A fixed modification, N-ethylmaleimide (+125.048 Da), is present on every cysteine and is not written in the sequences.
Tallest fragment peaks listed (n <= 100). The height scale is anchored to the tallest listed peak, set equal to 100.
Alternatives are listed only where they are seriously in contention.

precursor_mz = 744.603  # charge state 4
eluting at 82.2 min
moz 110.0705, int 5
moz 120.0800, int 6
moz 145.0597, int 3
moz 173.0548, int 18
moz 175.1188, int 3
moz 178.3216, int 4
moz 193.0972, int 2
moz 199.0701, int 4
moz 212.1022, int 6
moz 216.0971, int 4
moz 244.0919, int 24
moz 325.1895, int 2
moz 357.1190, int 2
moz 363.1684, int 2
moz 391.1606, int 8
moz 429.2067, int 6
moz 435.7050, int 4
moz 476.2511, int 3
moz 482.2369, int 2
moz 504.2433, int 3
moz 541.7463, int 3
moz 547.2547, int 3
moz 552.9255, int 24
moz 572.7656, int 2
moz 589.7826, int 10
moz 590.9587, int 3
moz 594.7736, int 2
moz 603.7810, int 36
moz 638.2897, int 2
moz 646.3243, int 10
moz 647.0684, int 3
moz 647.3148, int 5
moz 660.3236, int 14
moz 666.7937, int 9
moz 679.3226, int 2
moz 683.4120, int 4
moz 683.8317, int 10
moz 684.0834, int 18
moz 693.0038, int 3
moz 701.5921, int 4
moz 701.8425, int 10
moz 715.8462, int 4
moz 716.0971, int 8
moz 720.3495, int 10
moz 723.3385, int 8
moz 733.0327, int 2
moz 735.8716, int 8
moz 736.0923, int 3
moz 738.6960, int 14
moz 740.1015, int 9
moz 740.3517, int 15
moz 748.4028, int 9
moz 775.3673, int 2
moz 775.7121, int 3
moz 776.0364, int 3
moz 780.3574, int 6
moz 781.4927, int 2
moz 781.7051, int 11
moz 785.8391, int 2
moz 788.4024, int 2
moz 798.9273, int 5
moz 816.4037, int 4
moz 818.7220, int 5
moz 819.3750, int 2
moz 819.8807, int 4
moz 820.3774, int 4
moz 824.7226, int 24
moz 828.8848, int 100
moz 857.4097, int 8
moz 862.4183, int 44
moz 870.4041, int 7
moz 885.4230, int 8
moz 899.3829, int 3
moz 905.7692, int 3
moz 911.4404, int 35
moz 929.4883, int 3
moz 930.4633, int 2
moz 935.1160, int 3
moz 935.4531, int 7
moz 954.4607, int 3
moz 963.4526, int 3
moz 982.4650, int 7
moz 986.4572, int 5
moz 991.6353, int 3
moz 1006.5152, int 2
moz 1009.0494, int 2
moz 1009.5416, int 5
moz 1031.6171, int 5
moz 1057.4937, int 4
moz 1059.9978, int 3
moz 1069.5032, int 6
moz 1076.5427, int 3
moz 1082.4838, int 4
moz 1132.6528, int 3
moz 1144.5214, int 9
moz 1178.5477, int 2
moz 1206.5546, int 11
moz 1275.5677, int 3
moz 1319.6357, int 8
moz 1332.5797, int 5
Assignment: DGAFLEEHLGHIPNLGMSAEHGCFLR - 99%
Modifications: only the fixed ones
Monoisotopic mass: 2974.3854 Da
Intensity explained: 79%
Backbone bonds with an ion: 22 of 25
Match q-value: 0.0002
Precursor neutral mass: 2974.383 Da
Residues the ladder does not order: G22-L25
Peak assignments:
110.0705: H immonium
120.0800: F immonium
145.0597: a2
173.0548: b2
175.1188: y1
212.1022: int(PN)
216.0971: a3
244.0919: b3
325.1895: int(IPN)
363.1684: a4
391.1606: b4
429.2067: y6^2+
476.2511: a5
504.2433: b5
552.9255: y14^3+
572.7656: y9^2+
594.7736: b11-H2O^2+
603.7810: b11^2+
638.2897: y10^2+
660.3236: b12^2+
666.7937: y11^2+
683.8317: y23^4+
684.0834: y23^4+ iso1
693.0038: y18^3+
701.5921: y24^4+
701.8425: y24^4+ iso1
715.8462: y25^4+
716.0971: y25^4+ iso1
720.3495: y5
723.3385: y12^2+
738.6960: y19^3+
740.1015: parent-H2O^4+
740.3517: parent-NH3^4+
780.3574: y13^2+
781.7051: y20^3+
819.8807: y14-H2O^2+
820.3774: y14-NH3^2+
824.7226: y21^3+
828.8848: y14^2+
857.4097: y6
862.4183: y22^3+
885.4230: y15^2+
899.3829: b8
911.4404: y23^3+
935.1160: y24^3+
935.4531: y24^3+ iso1
982.4650: y17^2+
986.4572: y7
1057.4937: y8
1059.9978: b20^2+
1069.5032: b10
1144.5214: y9
1206.5546: b11
1275.5677: y10
1319.6357: b12
1332.5797: y11

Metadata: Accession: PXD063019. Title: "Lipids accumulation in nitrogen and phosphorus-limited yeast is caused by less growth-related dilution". The study's record names Yarrowia lipolytica and Rhodotorula toruloides. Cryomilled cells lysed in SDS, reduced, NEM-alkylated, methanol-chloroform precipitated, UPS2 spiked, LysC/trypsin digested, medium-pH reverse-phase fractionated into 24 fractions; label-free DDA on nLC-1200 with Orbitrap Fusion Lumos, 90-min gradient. Proteins were subjected to digestion with trypsin. Fragmentation technique: HCD.